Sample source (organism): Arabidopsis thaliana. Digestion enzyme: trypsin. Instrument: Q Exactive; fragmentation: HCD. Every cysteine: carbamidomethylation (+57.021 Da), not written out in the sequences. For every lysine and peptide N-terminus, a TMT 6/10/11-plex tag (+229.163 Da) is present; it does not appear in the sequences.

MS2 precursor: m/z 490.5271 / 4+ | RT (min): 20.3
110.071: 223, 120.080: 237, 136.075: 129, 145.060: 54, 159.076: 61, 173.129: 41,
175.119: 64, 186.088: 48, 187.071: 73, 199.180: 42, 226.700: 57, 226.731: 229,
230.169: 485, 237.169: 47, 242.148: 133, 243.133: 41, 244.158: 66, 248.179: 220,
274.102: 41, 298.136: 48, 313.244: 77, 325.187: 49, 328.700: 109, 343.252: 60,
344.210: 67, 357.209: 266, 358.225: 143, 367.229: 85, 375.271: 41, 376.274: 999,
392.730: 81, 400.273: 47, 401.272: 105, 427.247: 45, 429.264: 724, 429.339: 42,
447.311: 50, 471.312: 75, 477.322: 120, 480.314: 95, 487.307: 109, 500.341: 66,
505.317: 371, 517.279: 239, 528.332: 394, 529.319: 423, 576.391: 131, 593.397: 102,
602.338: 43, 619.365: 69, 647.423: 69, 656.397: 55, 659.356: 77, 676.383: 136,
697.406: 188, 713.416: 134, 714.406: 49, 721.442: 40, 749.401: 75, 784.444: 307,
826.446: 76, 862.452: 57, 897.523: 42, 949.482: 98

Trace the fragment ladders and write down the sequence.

Charge 4+ and m/z 490.5271 put the neutral mass of the precursor at 1958.079 Da.

y series, read from the C-terminus, beginning at water plus a proton (19.018):
y1 376.274: +357.256 = K(+229.16)
y2 505.317: +129.043 = E
y3 619.365: +114.048 = N
y4 676.383: +57.018 = G
y ion 862.452: +186.069 = a gap that may be W, or A + D, or E + G (this step gives no order)
y ion 949.482: +87.030 = S
Interval from the last y ion to the full peptide (MH+): 1009.60 = residues not identified by this step

b series (read from the N-terminus; start 1.007, a proton):
b ion 358.225: +357.218 = a gap that may be Q, or A + G, after taking off the terminal +229.16 (this step gives no order)
b ion 429.264: +71.039 = A
b ion 528.332: +99.068 = V
b ion 656.397: +128.065 = Q
b ion 713.416: +57.019 = G
b ion 784.444: +71.028 = A
b ion 897.523: +113.079 = L/I

Between the cleavages of b 897.523 and y 949.482, by the precursor mass: 113.09 = L/I

Result: [357.218 Da]AVQGALLS[186.069 Da]GNEK, incomplete where a mass is shown. Each L may be isoleucine.

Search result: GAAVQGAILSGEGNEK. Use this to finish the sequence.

357.218: [+229.1629]-GA, 357.222 by calculation
186.069: GE, 186.064 by calculation
The whole peptide comes to 1958.084 Da, against 1958.079 measured.

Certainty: 99%
Peak identities:
* 376.274 = y1
* 505.317 = y2
* 619.365 = y3
* 676.383 = y4
* 862.452 = y6
* 949.482 = y7
* 358.225 = b2
* 429.264 = b3
* 528.332 = b4
* 656.397 = b5
* 713.416 = b6
* 784.444 = b7
* 897.523 = b8
* 487.307 = y2-H2O
* 244.158 = y2-H2O++
* 602.338 = y3-NH3
* 659.356 = y4-NH3
* 401.272 = a3
* 500.341 = a4
* 145.060 = int SG
* 159.076 = int GE-CO
* 186.088 = int QG
* 187.071 = int GE
* 242.148 = int AAV
* 274.102 = int SGE
* 230.169 = intact tag